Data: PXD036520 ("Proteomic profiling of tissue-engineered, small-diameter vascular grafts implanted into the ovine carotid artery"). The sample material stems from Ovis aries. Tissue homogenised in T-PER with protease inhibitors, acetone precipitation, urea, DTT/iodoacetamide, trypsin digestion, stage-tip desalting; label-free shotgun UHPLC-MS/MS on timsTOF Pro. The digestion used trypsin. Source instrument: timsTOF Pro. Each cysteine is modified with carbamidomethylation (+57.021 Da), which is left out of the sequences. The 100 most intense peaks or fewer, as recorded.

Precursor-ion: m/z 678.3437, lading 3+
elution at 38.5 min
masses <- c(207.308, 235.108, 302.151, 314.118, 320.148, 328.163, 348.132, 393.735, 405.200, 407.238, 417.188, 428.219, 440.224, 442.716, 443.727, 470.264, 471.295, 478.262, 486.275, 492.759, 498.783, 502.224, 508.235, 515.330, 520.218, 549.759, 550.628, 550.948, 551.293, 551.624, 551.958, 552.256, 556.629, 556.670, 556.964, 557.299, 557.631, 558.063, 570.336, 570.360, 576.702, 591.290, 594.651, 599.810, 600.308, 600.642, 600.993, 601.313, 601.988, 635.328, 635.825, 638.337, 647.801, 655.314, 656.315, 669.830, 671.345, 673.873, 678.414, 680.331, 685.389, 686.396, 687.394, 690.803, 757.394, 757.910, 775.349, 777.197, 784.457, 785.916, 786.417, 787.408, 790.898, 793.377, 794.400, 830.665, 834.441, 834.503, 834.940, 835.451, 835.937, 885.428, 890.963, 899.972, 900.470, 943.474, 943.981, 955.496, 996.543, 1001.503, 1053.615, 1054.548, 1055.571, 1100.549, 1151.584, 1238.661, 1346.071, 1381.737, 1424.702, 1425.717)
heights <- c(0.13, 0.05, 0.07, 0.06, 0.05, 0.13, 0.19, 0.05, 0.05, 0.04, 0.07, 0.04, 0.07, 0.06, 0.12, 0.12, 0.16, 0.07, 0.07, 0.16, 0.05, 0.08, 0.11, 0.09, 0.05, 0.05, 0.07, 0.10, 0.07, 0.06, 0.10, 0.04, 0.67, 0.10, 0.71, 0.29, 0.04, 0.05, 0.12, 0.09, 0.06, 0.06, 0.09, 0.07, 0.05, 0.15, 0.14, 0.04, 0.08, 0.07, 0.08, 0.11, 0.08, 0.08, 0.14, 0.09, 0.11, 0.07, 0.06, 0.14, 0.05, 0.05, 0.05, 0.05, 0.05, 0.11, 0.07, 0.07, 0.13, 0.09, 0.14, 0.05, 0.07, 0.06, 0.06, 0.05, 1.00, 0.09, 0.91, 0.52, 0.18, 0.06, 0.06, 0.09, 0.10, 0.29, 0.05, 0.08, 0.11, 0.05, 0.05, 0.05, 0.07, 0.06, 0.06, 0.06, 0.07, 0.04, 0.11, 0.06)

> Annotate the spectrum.
471.295: y(4), 570.360: y(5) +V, 685.389: y(6) +D, 784.457: y(7) +V, 996.543: y(9) +PD, 1238.661: y(12) +GQG, 757.394: y(14)^2+ +FK, 785.916: y(15)^2+ +G, 834.441: y(16)^2+ +P, 556.629: y(16)^3+, 899.972: y(17)^2+ +M, 600.308: y(17)^3+, 943.474: y(18)^2+ +S, 235.108: b(2) +FS, 520.218: b(5) +MPG, 890.963: y(17)-H2O^2+, 348.132: b(3)-H2O, 302.151: internal-PGF, 556.964: y(16)^3+ iso1, 557.299: y(16)^3+ iso2, 557.631: y(16)^3+ iso3, 786.417: y(15)^2+ iso1, 834.940: y(16)^2+ iso1, 900.470: y(17)^2+ iso1, 943.981: y(18)^2+ iso1

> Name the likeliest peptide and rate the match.
* FSMPGFKGQGPDVDVNLPK [99%]